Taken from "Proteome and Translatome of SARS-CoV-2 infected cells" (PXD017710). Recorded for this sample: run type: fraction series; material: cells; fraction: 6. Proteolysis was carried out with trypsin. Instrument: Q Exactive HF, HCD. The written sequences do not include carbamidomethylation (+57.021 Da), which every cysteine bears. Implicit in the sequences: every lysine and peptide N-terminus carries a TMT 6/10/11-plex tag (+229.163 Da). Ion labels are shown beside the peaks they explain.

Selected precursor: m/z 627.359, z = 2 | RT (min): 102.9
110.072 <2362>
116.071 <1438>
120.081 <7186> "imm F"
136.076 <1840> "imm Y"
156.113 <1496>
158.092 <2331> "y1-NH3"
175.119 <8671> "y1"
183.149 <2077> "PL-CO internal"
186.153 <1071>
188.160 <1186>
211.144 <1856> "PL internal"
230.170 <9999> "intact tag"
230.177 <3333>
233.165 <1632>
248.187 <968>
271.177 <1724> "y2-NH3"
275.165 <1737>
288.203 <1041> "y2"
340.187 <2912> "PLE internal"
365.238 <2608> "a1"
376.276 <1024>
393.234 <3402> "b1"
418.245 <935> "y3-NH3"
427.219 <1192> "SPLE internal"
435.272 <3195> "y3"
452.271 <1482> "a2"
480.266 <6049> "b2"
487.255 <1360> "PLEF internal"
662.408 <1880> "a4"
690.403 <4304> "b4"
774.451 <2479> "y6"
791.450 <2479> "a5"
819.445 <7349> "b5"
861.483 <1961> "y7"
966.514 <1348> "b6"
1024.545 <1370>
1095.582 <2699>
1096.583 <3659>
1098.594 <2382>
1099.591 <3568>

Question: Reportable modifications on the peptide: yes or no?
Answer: Negative.

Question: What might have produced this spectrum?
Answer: YSPLEFLR (prob. 99%)

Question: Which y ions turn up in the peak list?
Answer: y1, y2, y3, y6 and y7.

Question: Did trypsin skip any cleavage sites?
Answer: There are none.

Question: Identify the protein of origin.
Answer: Elongation factor-like GTPase 1 (EFL1, Q7Z2Z2), residues 529 to 536.